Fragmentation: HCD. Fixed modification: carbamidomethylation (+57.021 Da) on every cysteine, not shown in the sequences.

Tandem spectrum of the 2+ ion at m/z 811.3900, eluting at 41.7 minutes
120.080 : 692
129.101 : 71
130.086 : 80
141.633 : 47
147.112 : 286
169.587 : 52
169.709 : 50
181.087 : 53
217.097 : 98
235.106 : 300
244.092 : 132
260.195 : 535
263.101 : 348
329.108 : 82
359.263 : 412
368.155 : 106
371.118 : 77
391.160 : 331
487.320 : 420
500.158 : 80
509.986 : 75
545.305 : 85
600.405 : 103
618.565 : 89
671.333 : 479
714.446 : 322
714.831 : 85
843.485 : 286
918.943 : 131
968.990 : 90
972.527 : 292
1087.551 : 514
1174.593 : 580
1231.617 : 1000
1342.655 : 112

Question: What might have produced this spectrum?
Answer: FDQGSDEENIQVLK
Confidence in the match: very high, 99%

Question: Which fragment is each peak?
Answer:
  147.112 y1
  260.195 y2
  359.263 y3
  487.320 y4
  600.405 y5
  714.446 y6
  843.485 y7
  972.527 y8
  1087.551 y9
  1174.593 y10
  1231.617 y11
  263.101 b2
  391.160 b3
  129.101 y1-H2O
  130.086 y1-NH3
  1342.655 y12-NH3
  671.333 y12-H2O²⁺
  235.106 a2
  244.092 internal DQ
  120.080 F immonium

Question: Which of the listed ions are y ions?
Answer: y1, y2, y3, y4, y5, y6, y7, y8, y9, y10 and y11.

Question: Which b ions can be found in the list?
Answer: b2 and b3.

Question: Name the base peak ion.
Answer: m/z 1231.617 is due to y11, that is, the last 11 residues (GSDEENIQVLK), charge 1+.